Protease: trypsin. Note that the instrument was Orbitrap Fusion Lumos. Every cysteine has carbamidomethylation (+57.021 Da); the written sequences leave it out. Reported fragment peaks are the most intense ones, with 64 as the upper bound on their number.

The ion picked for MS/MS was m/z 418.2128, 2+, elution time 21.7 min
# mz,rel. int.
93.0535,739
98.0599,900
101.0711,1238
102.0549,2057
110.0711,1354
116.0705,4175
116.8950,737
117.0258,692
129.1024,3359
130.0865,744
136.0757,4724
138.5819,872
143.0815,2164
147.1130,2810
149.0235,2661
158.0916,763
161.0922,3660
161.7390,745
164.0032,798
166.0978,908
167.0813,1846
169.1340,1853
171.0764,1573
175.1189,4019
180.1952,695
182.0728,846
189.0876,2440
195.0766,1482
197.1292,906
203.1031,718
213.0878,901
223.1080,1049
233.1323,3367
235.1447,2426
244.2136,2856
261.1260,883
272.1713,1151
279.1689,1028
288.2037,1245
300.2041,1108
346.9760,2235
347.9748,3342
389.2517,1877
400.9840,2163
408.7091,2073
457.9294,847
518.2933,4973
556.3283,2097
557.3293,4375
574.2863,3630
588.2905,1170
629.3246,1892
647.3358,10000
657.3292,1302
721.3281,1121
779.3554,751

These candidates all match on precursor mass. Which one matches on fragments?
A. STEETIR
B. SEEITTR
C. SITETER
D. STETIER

Option A.

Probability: 99%
Marked peaks: 647.3358 y5, 518.2933 y4, 175.1189 y1, 161.0922 a2, 189.0876 b2, 102.0549 E immonium, 629.3246 y5-H2O, 389.2517 y3, 171.0764 b2-H2O, 288.2037 y2, 158.0916 y1-NH3